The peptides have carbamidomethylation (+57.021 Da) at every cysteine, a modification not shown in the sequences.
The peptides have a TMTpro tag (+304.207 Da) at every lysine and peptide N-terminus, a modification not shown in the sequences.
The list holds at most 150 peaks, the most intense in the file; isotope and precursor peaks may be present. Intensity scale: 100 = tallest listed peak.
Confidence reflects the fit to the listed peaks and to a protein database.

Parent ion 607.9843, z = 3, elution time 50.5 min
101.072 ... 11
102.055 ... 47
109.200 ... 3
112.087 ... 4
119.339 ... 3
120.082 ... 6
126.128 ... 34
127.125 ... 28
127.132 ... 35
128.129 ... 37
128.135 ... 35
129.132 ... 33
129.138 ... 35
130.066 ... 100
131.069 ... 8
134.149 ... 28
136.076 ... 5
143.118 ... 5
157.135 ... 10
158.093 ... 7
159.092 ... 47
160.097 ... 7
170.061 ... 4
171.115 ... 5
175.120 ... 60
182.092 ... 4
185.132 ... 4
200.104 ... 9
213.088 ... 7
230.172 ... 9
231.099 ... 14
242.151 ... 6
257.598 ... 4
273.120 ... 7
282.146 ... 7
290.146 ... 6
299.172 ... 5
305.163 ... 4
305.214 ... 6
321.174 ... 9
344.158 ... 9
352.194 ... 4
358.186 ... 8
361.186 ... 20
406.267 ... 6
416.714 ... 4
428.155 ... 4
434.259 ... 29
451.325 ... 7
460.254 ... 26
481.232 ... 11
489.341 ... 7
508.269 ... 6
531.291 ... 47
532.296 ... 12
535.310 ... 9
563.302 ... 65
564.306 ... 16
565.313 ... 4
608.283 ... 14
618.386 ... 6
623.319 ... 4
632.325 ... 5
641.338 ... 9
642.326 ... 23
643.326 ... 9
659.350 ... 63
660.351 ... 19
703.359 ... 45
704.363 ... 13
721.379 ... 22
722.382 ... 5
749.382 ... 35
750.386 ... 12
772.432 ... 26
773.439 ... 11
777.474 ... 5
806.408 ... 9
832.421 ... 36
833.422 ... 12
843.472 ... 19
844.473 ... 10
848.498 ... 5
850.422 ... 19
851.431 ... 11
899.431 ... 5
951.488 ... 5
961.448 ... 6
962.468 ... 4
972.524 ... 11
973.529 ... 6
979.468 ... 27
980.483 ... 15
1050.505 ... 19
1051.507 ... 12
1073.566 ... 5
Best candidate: EEWTEAIQAVADR (99%)
Mods: only the fixed ones; Chemical formula: C73[13C]7H125N19[15N]2O27; Monoisotopic mass: 1820.9229 Da; Error: +4.5 ppm; Matched intensity: 77%; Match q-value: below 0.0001; Protein's organism: Mus musculus; Order not fixed by the main ion series: none
Annotated peaks:
175.120 y1
290.146 y2
361.186 y3
460.254 y4
531.291 y5
659.350 y6
772.432 y7
843.472 y8
972.524 y9
1073.566 y10
434.259 b1
563.302 b2
749.382 b3
850.422 b4
979.468 b5
1050.505 b6
158.093 y1-NH3
273.120 y2-NH3
344.158 y3-NH3
641.338 y6-H2O
642.326 y6-NH3
321.174 y6-H2O²⁺
832.421 b4-H2O
961.448 b5-H2O
406.267 a1
535.310 a2
721.379 a3
143.118 int AV-CO
171.115 int AV
200.104 int QA
213.088 int TE-H2O
231.099 int TE
242.151 int IQ
299.172 int QAV
101.072 imm(Q)
102.055 imm(E)
112.087 imm(R-NH3)
159.092 imm(W)
305.214 cleaved tag
126.128 reporter
127.125 reporter
127.132 reporter
128.129 reporter
128.135 reporter
129.132 reporter
129.138 reporter
134.149 reporter
160.097 imm(W) isotope
532.296 y5 isotope
564.306 b2 isotope
565.313 b2 2nd isotope
643.326 y6-NH3 isotope
660.351 y6 isotope
722.382 a3 isotope
750.386 b3 isotope
773.439 y7 isotope
833.422 b4-H2O isotope
844.473 y8 isotope
851.431 b4 isotope
973.529 y9 isotope
1051.507 b6 isotope

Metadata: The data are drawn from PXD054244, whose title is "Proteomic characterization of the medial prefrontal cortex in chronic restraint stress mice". Sample origin: Mus musculus. Experimental condition: material: medial prefrontal cortex. Proteolytic enzyme: trypsin. Measurements were performed with Orbitrap Fusion Lumos as the instrument.